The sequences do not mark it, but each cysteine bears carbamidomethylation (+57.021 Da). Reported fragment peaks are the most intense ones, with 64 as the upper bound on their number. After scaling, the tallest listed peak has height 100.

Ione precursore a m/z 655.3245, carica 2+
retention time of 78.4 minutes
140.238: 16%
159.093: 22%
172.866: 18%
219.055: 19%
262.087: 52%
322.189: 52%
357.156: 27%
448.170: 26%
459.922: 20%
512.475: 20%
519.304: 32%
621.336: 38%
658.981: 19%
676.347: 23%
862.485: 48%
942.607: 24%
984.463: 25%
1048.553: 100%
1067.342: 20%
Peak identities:
| m/z | ion |
|---|---|
| 322.19 | y2 |
| 621.34 | y5 |
| 862.49 | y7 |
| 1048.55 | y8 |
| 262.09 | b2 |
| 448.17 | b3 |
| 159.09 | imm W |
Plausible peptides:
1) TCWLQLADFR (very likely)
PTMs: only the fixed ones
Chemical formula: C59H88N16O16S
Precursor mass error: +4.5 ppm
Explained intensity: 56%
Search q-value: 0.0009

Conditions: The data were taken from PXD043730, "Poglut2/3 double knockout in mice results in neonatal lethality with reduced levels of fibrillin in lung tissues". Sample from Mus musculus. enzyme=trypsin. Instrument: Q Exactive; fragmentation: HCD.